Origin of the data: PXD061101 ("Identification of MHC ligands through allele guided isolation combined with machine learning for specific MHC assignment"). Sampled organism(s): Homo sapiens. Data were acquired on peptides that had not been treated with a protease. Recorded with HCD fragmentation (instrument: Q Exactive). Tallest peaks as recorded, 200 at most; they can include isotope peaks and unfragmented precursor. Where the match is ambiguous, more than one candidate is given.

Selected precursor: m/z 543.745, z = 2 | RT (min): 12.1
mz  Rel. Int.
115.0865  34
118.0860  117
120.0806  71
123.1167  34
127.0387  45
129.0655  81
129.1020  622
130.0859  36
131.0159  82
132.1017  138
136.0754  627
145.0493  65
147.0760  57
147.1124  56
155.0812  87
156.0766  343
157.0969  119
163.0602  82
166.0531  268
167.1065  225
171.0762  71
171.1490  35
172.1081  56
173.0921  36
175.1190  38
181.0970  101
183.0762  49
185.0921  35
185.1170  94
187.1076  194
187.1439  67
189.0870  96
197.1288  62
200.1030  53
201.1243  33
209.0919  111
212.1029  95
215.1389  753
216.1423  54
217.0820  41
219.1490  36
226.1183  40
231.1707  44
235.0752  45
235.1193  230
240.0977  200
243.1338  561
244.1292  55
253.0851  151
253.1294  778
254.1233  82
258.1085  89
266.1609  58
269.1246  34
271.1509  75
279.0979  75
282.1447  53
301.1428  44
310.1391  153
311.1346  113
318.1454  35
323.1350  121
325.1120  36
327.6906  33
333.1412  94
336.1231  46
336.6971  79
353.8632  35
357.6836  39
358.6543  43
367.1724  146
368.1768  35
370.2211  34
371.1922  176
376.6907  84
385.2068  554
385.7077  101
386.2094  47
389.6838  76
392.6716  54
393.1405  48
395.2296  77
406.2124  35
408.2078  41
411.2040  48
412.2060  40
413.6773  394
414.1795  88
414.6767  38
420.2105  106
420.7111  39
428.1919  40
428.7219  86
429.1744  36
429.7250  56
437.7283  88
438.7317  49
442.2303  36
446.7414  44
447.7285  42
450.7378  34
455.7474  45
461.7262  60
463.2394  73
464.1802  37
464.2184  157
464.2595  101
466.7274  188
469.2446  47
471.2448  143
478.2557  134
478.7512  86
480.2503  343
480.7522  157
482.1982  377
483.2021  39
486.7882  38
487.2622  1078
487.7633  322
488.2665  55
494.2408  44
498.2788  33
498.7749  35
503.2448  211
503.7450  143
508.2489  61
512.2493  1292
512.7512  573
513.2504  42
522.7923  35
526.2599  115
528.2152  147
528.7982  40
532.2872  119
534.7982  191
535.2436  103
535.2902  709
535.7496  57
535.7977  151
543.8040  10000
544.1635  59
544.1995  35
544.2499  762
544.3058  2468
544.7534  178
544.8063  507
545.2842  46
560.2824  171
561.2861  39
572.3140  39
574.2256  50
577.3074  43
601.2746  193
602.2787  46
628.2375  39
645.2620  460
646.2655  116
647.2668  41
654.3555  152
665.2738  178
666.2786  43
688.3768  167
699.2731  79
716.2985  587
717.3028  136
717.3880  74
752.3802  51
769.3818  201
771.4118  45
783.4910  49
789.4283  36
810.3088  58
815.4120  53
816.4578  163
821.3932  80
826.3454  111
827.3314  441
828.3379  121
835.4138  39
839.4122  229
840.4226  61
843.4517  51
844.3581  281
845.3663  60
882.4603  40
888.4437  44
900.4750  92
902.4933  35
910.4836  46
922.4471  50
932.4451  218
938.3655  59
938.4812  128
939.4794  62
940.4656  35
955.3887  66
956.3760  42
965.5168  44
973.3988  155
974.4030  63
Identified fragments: 136.0754 [immonium Y] | 156.0766 [y1] | 215.1389 [a2] | 216.1423 [a2 13C] | 235.1193 [y2-18] | 243.1338 [b2] | 253.1294 [y2] | 323.1350 [y5^2] | 358.6543 [y6^2] | 367.1724 [y3] | 368.1768 [y3 13C] | 371.1922 [b3] | 393.1405 [internal YDN] | 413.6773 [y7-18^2] | 414.1795 [y7-18^2 13C] | 442.2303 [b4] | 464.1802 [internal AYDN] | 482.1982 [y4] | 483.2021 [y4 13C] | 628.2375 [y5-17] | 645.2620 [y5] | 646.2655 [y5 13C] | 647.2668 [y5 13C2] | 699.2731 [y6-17] | 716.2985 [y6] | 717.3028 [y6 13C] | 826.3454 [y7-18] | 827.3314 [y7-17] | 828.3379 [y7-17 13C] | 844.3581 [y7] | 845.3663 [y7 13C] | 955.3887 [y8-18] | 956.3760 [y8-17] | 973.3988 [y8] | 974.4030 [y8 13C]
Potential peptides:
#1 IEQAYDNPH (confidence 0.99)
PTMs: none
Formula: C47H67N13O17
Monoisotopic mass: 1085.4778 Da
Bonds covered: 8 of 8
From protein: Pre-mRNA-processing-splicing factor 8 (PRPF8, Q6P2Q9)
Protein positions: 867-875
Protein's organism: Homo sapiens
Precursor neutral mass: 1085.475 Da
Order not shown by the fragments: none